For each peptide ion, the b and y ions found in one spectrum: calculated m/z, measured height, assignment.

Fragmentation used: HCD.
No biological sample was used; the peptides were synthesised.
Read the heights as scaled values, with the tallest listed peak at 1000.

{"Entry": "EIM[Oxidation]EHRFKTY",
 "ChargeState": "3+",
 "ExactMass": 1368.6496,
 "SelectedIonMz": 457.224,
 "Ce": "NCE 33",
 "peaks": [[182.081, 1000, "y1"], [243.134, 63, "b2"], [283.129, 510, "y2"], [357.700, 171, "y5 2+"], [411.224, 115, "y3"], [426.230, 913, "y6 2+"], [490.751, 500, "y7 2+"], [558.292, 81, "y4"], [564.269, 680, "y8 2+"], [594.795, 234, "b9 2+"], [620.811, 73, "y9 2+"], [714.393, 181, "y5"], [851.452, 147, "y6"], [980.495, 55, "y7"]]}

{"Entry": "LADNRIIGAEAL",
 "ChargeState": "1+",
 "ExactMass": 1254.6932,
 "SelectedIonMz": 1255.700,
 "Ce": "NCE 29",
 "peaks": [[570.299, 70, "b5"], [573.324, 13, "y6"], [683.383, 19, "b6"], [796.468, 30, "b7"], [842.509, 13, "y8"], [924.526, 16, "b9"], [956.552, 1000, "y9"], [1053.569, 184, "b10"], [1071.579, 43, "y10"], [1124.606, 42, "b11"], [1142.616, 209, "y11"]]}

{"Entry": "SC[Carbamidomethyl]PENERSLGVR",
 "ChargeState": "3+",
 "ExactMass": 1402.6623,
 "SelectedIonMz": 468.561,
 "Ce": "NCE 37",
 "peaks": [[175.119, 191, "y1"], [248.070, 89, "b2"], [274.187, 7, "y2"], [331.209, 43, "y3"], [344.217, 65, "y6 2+"], [408.738, 19, "y7 2+"], [444.293, 26, "y4"], [465.759, 168, "y8 2+"], [530.281, 152, "y9 2+"], [531.325, 64, "y5"], [578.807, 1000, "y10 2+"], [658.822, 7, "y11 2+"], [687.426, 5, "y6"], [930.512, 1, "y8"], [1059.554, 1, "y9"]]}

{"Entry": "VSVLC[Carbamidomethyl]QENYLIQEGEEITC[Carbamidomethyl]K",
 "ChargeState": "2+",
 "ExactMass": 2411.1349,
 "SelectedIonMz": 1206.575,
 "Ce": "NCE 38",
 "peaks": [[147.113, 153, "y1"], [187.108, 341, "b2"], [286.176, 178, "b3"], [307.143, 681, "y2"], [399.260, 77, "b4"], [408.191, 1000, "y3"], [521.275, 298, "y4"], [650.318, 288, "y5"], [836.382, 543, "y7"], [965.424, 293, "y8"], [1093.483, 318, "y9"], [1093.498, 318, "b9"], [1206.567, 507, "y10"], [1206.582, 507, "b10"], [1319.651, 147, "y11"], [1319.666, 147, "b11"], [1482.714, 58, "y12"]]}

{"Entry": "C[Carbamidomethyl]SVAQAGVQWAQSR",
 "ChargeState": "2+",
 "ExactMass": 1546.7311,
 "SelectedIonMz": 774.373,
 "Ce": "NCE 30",
 "peaks": [[175.119, 353, "y1"], [248.070, 217, "b2"], [347.138, 258, "b3"], [418.175, 120, "b4"], [601.307, 100, "y11 2+"], [775.385, 1000, "y6"], [931.474, 615, "y8"], [1002.512, 537, "y9"], [1130.570, 265, "y10"], [1201.607, 194, "y11"]]}

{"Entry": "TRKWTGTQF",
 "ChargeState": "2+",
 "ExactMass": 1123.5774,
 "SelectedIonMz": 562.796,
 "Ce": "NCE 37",
 "peaks": [[166.086, 1000, "y1"], [258.156, 412, "b2"], [286.669, 50, "b4 2+"], [294.145, 241, "y2"], [337.193, 90, "b5 2+"], [365.703, 91, "b6 2+"], [386.251, 381, "b3"], [395.193, 58, "y3"], [416.227, 387, "b7 2+"], [480.257, 328, "b8 2+"], [572.330, 450, "b4"], [673.378, 399, "b5"], [730.399, 951, "b6"], [831.447, 581, "b7"], [959.506, 352, "b8"]]}

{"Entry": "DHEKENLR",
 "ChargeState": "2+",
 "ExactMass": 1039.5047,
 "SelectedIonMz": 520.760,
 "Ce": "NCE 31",
 "peaks": [[175.119, 176, "y1"], [253.093, 832, "b2"], [288.203, 24, "y2"], [382.136, 198, "b3"], [402.246, 76, "y3"], [463.246, 688, "y7 2+"], [531.289, 171, "y4"], [659.383, 508, "y5"], [788.426, 1000, "y6"]]}

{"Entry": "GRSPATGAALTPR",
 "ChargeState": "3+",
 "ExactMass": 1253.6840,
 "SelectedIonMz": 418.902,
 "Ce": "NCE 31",
 "peaks": [[175.119, 499, "y1"], [199.611, 24, "b4 2+"], [214.130, 43, "b2"], [243.655, 29, "y4 2+"], [272.172, 385, "y2"], [285.653, 156, "b6 2+"], [301.162, 100, "b3"], [314.164, 115, "b7 2+"], [349.683, 82, "b8 2+"], [373.219, 842, "y3"], [385.201, 22, "b9 2+"], [469.252, 308, "b5"], [486.303, 1000, "y4"], [557.341, 925, "y5"], [570.299, 271, "b6"], [599.339, 101, "y12 2+"], [627.321, 679, "b7"], [628.378, 117, "y6"], [685.399, 293, "y7"], [698.358, 408, "b8"], [769.395, 266, "b9"], [786.447, 64, "y8"]]}

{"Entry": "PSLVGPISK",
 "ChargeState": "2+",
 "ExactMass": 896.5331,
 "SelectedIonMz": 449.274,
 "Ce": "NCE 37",
 "peaks": [[147.113, 543, "y1"], [185.092, 576, "b2"], [234.145, 675, "y2"], [298.176, 393, "b3"], [444.282, 373, "y4"], [454.266, 192, "b5"], [501.303, 1000, "y5"], [600.372, 497, "y6"], [713.456, 214, "y7"], [800.488, 544, "y8"]]}

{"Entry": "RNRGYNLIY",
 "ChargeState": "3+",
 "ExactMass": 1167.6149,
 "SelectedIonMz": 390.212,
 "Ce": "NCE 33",
 "peaks": [[182.081, 397, "y1"], [214.130, 12, "b3 2+"], [295.165, 17, "y2"], [324.172, 37, "b5 2+"], [381.194, 1000, "b6 2+"], [437.736, 260, "b7 2+"], [484.274, 22, "b4"], [494.278, 43, "b8 2+"], [761.380, 68, "b6"], [874.464, 26, "b7"]]}

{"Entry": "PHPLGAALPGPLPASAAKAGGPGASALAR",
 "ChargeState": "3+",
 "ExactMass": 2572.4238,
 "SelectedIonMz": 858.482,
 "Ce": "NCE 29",
 "peaks": [[175.119, 39, "y1"], [235.119, 1000, "b2"], [246.156, 9, "y2"], [332.172, 20, "b3"], [359.240, 8, "y3"], [379.221, 11, "b8 2+"], [400.225, 6, "y9 2+"], [430.277, 5, "y4"], [445.256, 51, "b4"], [456.259, 15, "b10 2+"], [502.277, 24, "b5"], [504.785, 17, "b11 2+"], [517.309, 18, "y5"], [528.301, 58, "y12 2+"], [561.327, 18, "b12 2+"], [563.820, 26, "y13 2+"], [573.314, 54, "b6"], [599.339, 15, "y14 2+"], [642.855, 18, "y15 2+"], [644.352, 80, "b7"], [645.368, 41, "y7"], [645.372, 41, "b14 2+"], [688.888, 10, "b15 2+"], [724.406, 8, "b16 2+"], [726.900, 135, "y17 2+"], [742.421, 74, "y8"], [757.436, 241, "b8"], [759.925, 20, "b17 2+"], [799.442, 64, "y9"], [823.972, 18, "b18 2+"], [831.968, 42, "y19 2+"], [854.488, 12, "b9"], [856.464, 197, "y10"], [860.479, 48, "y20 2+"], [888.002, 12, "b20 2+"], [909.005, 929, "y21 2+"], [911.510, 31, "b10"], [916.513, 11, "b21 2+"], [927.501, 210, "y11"], [965.547, 114, "y22 2+"], [1001.066, 52, "y23 2+"], [1036.584, 17, "y24 2+"], [1055.596, 63, "y12"], [1065.095, 82, "y25 2+"], [1121.637, 84, "y26 2+"], [1121.647, 84, "b12"], [1126.633, 41, "y13"], [1170.163, 419, "y27 2+"], [1197.670, 27, "y14"], [1284.702, 26, "y15"], [1355.739, 10, "y16"], [1447.806, 6, "b16"], [1452.792, 90, "y17"], [1518.843, 12, "b17"], [1662.929, 9, "y19"], [1719.950, 7, "y20"], [1817.003, 74, "y21"]]}

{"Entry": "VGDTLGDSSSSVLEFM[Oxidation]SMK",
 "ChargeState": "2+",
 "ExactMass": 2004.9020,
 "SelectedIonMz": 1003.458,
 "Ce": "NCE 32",
 "peaks": [[147.113, 331, "y1"], [272.124, 461, "b3"], [373.172, 406, "b4"], [512.221, 586, "y4"], [659.289, 866, "y5"], [788.332, 499, "y6"], [901.416, 834, "y7"], [1087.516, 426, "y9"], [1174.548, 418, "y10"], [1261.580, 342, "y11"], [1348.612, 372, "y12"], [1520.661, 1000, "y14"]]}

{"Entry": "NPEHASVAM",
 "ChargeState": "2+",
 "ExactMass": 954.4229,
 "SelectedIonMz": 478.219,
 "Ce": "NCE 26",
 "peaks": [[150.058, 1000, "y1"], [221.095, 537, "y2"], [318.640, 102, "b6 2+"], [368.175, 100, "b7 2+"], [403.693, 182, "b8 2+"], [421.197, 103, "y8 2+"], [636.274, 266, "b6"], [735.342, 470, "b7"], [806.379, 727, "b8"]]}

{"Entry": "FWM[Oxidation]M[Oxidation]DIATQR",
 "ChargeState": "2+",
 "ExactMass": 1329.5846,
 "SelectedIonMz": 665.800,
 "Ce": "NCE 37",
 "peaks": [[175.119, 352, "y1"], [303.178, 164, "y2"], [334.155, 318, "b2"], [404.225, 389, "y3"], [475.262, 893, "y4"], [481.190, 121, "b3"], [499.226, 73, "y8 2+"], [588.346, 1000, "y5"], [703.373, 694, "y6"], [743.253, 13, "b5"], [850.409, 312, "y7"], [997.444, 180, "y8"]]}